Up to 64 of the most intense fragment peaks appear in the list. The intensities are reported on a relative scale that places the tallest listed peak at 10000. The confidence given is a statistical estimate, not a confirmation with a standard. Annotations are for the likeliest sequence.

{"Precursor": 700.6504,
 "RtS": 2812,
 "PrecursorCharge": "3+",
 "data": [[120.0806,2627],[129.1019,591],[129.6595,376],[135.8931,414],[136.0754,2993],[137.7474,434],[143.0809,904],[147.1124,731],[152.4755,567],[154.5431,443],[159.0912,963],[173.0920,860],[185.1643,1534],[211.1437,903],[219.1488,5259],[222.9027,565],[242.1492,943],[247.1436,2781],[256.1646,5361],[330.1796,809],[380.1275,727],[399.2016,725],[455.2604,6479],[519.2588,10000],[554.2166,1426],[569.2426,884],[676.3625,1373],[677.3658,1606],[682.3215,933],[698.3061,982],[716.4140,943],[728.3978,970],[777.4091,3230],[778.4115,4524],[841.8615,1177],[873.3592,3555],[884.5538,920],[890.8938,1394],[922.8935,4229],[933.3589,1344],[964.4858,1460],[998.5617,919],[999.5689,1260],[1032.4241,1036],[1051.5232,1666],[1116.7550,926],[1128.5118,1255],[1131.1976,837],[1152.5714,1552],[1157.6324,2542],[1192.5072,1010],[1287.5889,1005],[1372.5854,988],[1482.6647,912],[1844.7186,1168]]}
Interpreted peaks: 147.1124 -> y1 +K | 519.2588 -> y5 | 682.3215 -> y6 +Y | 1192.5072 -> y10 | 873.3592 -> y15 2+ | 922.8935 -> y16 2+ +V | 143.0809 -> b2 +AA | 256.1646 -> b3 +I | 1287.5889 -> b12 | 129.1019 -> y1-H2O | 455.2604 -> y5-CH4SO | 890.8938 -> y16-CH4SO 2+ | 136.0754 -> immonium Y
Possible identities:
- AAIVGETHEYTDMYPGM[Oxidation]AK (prob. 0.90)
Modifications: oxidation on M17 | Molecular formula: C91H138N22O31S2 | Precursor error: -2.2 ppm | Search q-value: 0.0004 | Source protein: Rubrerythrin (THSYN_25760, A0A2K8UEJ1) | Location: 84-102 | Species: Candidatus Thiodictyon | Measured neutral mass: 2098.929 Da | Residues the ladder does not order: G5-E9, Y10-D12, P15-A18

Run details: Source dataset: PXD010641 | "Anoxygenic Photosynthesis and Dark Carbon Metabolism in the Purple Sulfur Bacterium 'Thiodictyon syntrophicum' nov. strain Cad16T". Sample source (organism): Candidatus Thiodictyon syntrophicum str. Cad16. Recorded for this sample: strain: Cad16T; genome: GCA_002813775.1; material: cells from in situ dialysis bag culture; medium: autotrophic Pfennig's medium II; setting: Lake Cadagno chemocline, in situ. The sample was digested using trypsin. Instrument used: Q Exactive. Fragmentation used: HCD.